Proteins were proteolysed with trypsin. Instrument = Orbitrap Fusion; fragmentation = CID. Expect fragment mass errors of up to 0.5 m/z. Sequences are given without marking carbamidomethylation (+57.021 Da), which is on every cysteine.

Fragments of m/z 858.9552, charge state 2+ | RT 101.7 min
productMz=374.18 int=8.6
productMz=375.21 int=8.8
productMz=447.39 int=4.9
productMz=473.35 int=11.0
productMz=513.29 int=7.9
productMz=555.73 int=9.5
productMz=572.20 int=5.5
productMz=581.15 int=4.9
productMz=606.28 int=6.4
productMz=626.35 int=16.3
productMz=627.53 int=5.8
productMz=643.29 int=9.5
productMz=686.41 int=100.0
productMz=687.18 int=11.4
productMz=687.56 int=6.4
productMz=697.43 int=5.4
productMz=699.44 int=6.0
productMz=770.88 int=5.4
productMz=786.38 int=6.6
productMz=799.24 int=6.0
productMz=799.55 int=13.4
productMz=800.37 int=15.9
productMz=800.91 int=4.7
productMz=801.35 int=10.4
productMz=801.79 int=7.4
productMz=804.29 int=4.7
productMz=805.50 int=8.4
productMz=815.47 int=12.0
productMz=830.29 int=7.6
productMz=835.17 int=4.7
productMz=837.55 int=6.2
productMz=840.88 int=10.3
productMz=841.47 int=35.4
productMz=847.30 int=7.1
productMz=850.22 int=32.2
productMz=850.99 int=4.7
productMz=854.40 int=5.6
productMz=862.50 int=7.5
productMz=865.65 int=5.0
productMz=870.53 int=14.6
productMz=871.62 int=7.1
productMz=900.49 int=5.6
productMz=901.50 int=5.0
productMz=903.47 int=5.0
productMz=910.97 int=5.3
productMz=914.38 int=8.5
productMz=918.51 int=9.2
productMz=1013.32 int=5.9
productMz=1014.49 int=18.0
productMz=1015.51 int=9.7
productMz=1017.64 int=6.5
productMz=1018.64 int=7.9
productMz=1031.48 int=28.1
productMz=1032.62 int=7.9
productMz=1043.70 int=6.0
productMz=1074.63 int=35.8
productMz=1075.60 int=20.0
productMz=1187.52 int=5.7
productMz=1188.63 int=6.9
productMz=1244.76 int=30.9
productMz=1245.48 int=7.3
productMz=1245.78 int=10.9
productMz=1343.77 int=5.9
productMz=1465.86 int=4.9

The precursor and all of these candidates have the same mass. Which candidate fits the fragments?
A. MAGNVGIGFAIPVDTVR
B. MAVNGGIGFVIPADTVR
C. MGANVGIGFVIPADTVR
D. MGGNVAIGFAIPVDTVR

Candidate A.

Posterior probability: 99%
Annotation:
686.41  y6+
1074.63  y10+
850.22  parent-H2O++
1244.76  y12+
1031.48  b11+
1075.60  y10+ iso1
1014.49  b11-NH3+
626.35  b7-NH3+
870.53  y8+
799.55  y7+
473.35  b5+ or y4-NH3+
1015.51  b11-NH3+ iso1
643.29  b7+
918.51  b10+
375.21  y3+
374.18  b4+
1032.62  b11+ iso1
513.29  b6-NH3+
871.62  y8+ iso1
847.30  b9+
1017.64  y9+
1343.77  y13+
627.53  b7-NH3+ iso1
900.49  b10-H2O+